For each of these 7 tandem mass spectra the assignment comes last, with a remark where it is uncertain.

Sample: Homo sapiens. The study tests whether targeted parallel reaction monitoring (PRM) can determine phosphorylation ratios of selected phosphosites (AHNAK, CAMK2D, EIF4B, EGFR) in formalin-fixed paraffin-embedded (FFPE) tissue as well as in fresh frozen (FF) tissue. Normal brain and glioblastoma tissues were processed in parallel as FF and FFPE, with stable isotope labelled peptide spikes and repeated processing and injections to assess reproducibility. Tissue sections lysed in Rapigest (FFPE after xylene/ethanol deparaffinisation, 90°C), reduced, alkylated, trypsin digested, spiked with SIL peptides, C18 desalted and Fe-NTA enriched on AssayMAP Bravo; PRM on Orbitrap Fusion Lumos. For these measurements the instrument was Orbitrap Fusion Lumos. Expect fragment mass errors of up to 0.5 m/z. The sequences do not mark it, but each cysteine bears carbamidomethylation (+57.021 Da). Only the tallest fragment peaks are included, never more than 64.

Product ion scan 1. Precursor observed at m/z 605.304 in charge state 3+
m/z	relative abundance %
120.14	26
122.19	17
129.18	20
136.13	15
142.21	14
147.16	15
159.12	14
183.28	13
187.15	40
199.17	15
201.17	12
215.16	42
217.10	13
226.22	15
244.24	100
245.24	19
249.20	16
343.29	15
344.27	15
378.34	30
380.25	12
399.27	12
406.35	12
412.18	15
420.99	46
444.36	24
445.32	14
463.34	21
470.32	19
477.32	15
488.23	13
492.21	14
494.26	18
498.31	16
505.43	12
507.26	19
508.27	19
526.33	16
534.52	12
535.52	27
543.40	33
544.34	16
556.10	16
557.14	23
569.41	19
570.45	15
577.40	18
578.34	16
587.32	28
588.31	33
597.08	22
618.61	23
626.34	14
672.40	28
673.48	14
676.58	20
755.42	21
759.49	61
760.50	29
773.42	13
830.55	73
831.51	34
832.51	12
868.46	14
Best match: ITFTPSS[+79.9663]GIASEVTVPK
Posterior probability: 0.35
Next best: ITFT[+79.9663]PSSGIASEVTVPK (confidence 0.35); ITFTPS[+79.9663]SGIASEVTVPK (confidence 0.25)
Precursor neutral mass: 1812.890 Da
Peaks accounted for (best match): 244.24 is y2+, 830.55 is y8+, 759.49 is y7+, 215.16 is b2+, 187.15 is a2+, 831.51 is y8+ iso1, 543.40 is y5+, 760.50 is y7+ iso1, 587.32 is b12-H3PO4++, 672.40 is y6+, 535.52 is y11-H3PO4++, 120.14 is imm(F), 444.36 is y4+, 463.34 is b4+, 129.18 is y1-H2O+, 676.58 is y13++, 544.34 is y5+ iso1, 344.27 is b3-H2O+, 343.29 is y3+, 147.16 is y1+, 226.22 is y2-H2O+, 673.48 is y6+ iso1, 773.42 is b8-H3PO4+

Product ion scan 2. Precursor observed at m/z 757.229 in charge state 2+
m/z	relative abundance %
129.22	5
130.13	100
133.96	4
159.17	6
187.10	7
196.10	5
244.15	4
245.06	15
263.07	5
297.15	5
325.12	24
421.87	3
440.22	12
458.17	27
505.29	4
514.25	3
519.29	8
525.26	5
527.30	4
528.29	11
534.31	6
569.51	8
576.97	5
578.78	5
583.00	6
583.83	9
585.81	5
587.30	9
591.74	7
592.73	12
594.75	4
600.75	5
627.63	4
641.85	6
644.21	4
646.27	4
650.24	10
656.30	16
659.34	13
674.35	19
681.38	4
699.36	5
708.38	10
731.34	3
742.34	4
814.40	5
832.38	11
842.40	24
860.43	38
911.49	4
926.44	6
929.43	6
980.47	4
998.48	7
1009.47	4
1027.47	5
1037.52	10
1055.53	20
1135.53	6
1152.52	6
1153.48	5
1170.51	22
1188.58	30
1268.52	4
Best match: EGDRESWS[+79.9663]S[+79.9663]GED
Posterior probability: 0.85
Next best: EGDRES[+79.9663]WSS[+79.9663]GED (confidence 0.15)
Precursor neutral mass: 1512.443 Da
Peaks accounted for (best match): 860.43 is b7+, 458.17 is b4+, 842.40 is b7-H2O+, 674.35 is b6+, 656.30 is b6-H2O+, 245.06 is y2-H2O+, 440.22 is b4-H2O+, 832.38 is a7+, 708.38 is p-H3PO4++, 587.30 is b5+, 187.10 is b2+, 641.85 is b11-H3PO4++, 929.43 is b8-H3PO4+, 1153.48 is b10-H3PO4+, 1027.47 is b8+, 263.07 is y2+, 133.96 is y1+, 742.34 is y6-H3PO4+, 1009.47 is b8-H2O+

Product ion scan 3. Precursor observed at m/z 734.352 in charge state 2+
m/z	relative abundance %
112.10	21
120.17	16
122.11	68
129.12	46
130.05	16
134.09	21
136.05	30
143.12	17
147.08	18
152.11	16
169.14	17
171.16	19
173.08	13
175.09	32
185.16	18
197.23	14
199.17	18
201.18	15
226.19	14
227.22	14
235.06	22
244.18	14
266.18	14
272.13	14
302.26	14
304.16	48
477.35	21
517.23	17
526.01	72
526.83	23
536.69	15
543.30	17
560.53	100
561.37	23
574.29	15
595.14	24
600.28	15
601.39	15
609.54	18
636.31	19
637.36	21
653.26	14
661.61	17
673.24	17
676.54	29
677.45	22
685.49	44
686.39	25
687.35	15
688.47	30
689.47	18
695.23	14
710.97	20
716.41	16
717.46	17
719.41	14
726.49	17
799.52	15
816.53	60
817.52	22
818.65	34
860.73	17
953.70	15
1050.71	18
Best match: YSS[+79.9663]PHQSLLSIR
Posterior probability: 0.95
Precursor neutral mass: 1466.689 Da
Peaks accounted for: 560.53 is y10-H3PO4++, 526.01 is y9++, 816.53 is y7+, 685.49 is p-H3PO4++, 175.09 is y1+, 688.47 is y6+, 817.52 is y7+ iso1, 477.35 is y8++, 1050.71 is y9+, 609.54 is y10++, 601.39 is y5+, 799.52 is y7-NH3+, 953.70 is y8+

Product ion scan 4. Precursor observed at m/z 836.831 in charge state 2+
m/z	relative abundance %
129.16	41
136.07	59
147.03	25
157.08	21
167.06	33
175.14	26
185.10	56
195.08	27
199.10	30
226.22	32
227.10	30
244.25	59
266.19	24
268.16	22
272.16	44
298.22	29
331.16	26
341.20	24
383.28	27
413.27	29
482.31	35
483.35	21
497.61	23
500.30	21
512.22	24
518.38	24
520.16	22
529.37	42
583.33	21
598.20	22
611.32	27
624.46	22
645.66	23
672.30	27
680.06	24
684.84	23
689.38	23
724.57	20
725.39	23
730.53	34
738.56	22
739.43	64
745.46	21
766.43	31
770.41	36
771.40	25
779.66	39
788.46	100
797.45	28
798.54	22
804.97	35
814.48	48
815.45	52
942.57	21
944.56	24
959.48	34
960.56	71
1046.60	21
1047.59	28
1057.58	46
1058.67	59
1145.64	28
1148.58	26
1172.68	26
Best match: YS[+79.9663]PTSPTYS[+79.9663]PTSPK
Posterior probability: 0.70
Next best: YS[+79.9663]PTSPT[+79.9663]YSPTSPK (confidence 0.10); YSPTS[+79.9663]PTYS[+79.9663]PTSPK (confidence 0.10); YSPT[+79.9663]SPTYS[+79.9663]PTSPK (confidence 0.05)
Precursor neutral mass: 1671.647 Da
Peaks accounted for (best match): 960.56 is y8+, 244.25 is y2+, 814.48 is b7+, 1057.58 is y9+, 529.37 is y5+ or b4+, 129.16 is y1-H2O+, 959.48 is b8-H2O+ or y9-H3PO4+, 226.22 is y2-H2O+, 331.16 is b2+, 518.38 is b5-H3PO4+, 1046.60 is y10-H3PO4+

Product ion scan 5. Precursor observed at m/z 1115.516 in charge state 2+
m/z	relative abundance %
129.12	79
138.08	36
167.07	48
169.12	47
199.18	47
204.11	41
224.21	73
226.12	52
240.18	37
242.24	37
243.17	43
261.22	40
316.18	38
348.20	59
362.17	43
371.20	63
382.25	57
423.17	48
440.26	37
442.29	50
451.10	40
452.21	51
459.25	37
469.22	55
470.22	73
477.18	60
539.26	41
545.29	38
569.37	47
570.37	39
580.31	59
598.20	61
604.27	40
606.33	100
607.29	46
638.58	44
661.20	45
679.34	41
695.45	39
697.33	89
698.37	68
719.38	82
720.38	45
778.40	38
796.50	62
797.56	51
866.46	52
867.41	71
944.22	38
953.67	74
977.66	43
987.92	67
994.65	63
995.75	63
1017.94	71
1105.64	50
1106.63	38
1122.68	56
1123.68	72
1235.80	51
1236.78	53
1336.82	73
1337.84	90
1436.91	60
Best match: TGS[+79.9663]PGSEVVTLQQFLEESNK
Posterior probability: 0.60
Next best: T[+79.9663]GSPGSEVVTLQQFLEESNK (confidence 0.25); TGSPGS[+79.9663]EVVTLQQFLEESNK (confidence 0.15)
Precursor neutral mass: 2229.017 Da
Peaks accounted for (best match): 606.33 is y5+, 697.33 is b8-H3PO4+, 719.38 is y6+, 129.12 is y1-H2O+, 1336.82 is y11+, 994.65 is y8+, 796.50 is b9-H3PO4+, 598.20 is b7-H3PO4+, 477.18 is y4+, 348.20 is y3+, 382.25 is b5-H3PO4+, 1122.68 is y9+, 469.22 is b6-H3PO4+, 1236.78 is b12+, 866.46 is y7+, 1235.80 is y10+, 423.17 is b4+, 607.29 is y5+ iso1, 720.38 is y6+ iso1, 243.17 is y2-H2O+, 261.22 is y2+

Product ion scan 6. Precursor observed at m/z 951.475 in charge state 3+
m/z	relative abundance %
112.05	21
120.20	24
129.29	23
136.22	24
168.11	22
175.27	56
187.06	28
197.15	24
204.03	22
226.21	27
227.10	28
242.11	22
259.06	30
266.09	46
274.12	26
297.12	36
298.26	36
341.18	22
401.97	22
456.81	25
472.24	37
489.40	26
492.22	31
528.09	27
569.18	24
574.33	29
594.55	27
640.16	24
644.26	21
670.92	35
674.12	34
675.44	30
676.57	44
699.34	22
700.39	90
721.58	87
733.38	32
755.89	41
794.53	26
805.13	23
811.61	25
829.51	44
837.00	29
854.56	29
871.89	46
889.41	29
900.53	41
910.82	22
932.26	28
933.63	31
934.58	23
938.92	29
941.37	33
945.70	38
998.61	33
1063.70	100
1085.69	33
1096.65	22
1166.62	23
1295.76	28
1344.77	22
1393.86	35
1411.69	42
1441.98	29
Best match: no peptide assigned
Precursor neutral mass: 2851.403 Da

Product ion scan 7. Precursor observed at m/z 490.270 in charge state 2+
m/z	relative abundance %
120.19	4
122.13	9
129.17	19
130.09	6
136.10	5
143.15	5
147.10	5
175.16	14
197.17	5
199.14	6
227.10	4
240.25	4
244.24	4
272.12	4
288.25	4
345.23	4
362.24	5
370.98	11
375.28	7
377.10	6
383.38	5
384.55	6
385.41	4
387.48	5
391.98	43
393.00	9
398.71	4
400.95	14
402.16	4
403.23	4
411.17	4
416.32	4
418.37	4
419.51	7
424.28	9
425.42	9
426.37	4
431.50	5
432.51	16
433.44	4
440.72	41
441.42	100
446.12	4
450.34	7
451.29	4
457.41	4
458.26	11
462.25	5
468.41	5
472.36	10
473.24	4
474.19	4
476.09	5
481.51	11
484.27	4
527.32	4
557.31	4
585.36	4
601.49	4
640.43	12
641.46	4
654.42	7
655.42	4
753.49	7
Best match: KLLS[+79.9663]PVSR
Posterior probability: 0.95
Next best: KLLSPVS[+79.9663]R (confidence 0.05)
Precursor neutral mass: 978.525 Da
Peaks accounted for (best match): 441.42 is p-H3PO4++, 175.16 is y1+, 640.43 is y6-H3PO4+, 481.51 is p-H2O++, 458.26 is y4+, 424.28 is b4-H3PO4+, 753.49 is y7-H3PO4+, 641.46 is y6-H3PO4+ iso1, 527.32 is y5-H3PO4+, 244.24 is y2-H2O+